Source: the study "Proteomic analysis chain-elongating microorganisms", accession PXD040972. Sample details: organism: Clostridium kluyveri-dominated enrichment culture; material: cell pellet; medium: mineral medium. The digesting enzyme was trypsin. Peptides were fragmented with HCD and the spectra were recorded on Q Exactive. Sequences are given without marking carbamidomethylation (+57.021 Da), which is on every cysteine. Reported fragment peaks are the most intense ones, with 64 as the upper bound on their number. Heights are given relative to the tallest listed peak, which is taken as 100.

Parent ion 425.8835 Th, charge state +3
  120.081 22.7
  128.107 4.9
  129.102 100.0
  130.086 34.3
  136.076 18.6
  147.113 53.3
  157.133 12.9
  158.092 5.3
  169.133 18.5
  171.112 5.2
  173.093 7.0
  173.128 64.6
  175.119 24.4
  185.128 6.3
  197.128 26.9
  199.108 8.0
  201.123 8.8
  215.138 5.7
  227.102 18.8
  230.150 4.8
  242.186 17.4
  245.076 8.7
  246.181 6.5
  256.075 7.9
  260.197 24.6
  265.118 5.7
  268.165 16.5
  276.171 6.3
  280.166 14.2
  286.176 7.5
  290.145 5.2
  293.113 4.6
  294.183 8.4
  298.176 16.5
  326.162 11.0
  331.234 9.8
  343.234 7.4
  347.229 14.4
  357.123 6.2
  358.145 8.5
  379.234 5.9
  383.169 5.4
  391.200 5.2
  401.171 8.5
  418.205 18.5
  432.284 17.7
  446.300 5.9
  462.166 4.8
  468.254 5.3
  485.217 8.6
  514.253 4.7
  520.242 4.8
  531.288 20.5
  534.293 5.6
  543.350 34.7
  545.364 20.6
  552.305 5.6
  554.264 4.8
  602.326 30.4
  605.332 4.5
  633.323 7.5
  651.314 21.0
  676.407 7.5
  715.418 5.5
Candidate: VDSMGAIALQDR
Confidence: 0.90
Also possible: none close
Mass error: -0.2 ppm | Explained intensity: 11% | Cleavages seen: 5 of 11 | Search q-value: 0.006 | Order taken from the database: V1-I7
Explained peaks:
158.092 y1-NH3
175.119 y1
290.145 y2
418.205 y3
531.288 y4
602.326 y5